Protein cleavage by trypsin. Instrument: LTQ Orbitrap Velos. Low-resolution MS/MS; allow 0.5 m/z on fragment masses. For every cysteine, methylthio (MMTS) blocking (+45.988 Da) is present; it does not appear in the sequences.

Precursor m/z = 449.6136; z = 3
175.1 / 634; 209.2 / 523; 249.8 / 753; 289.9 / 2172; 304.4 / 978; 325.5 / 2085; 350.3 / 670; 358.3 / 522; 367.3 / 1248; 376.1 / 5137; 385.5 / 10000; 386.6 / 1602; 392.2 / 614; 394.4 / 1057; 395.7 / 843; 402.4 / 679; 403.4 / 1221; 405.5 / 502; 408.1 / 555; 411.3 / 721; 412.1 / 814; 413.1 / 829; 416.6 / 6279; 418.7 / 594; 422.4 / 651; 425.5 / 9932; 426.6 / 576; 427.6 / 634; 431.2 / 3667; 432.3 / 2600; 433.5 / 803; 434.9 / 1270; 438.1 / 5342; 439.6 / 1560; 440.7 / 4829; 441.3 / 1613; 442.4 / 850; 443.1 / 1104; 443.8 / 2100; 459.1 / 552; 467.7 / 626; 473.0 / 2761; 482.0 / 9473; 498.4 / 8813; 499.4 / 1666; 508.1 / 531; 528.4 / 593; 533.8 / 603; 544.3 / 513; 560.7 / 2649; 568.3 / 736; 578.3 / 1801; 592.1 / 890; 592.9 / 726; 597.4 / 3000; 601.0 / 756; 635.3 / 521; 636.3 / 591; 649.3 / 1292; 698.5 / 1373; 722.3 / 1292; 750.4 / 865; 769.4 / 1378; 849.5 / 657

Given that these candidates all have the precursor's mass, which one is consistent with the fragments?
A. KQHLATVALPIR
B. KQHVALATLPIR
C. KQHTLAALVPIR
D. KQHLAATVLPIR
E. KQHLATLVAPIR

D - KQHLAATVLPIR.

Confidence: high, 99%
Annotated peaks:
y1+ 175.1
y4++ 249.8
b5++ 289.9
b6++ 325.5
b3-H2O+ or b7++ 376.1
y7++ 385.5
b8++ 425.5
precursor-H2O+++ 443.8
b9++ 482.0
y4+ 498.4
y4+ isotope 499.4
b5+ 578.3
y5+ 597.4
b6+ 649.3
y6+ 698.5
b7+ 750.4
y7+ 769.4
b8+ 849.5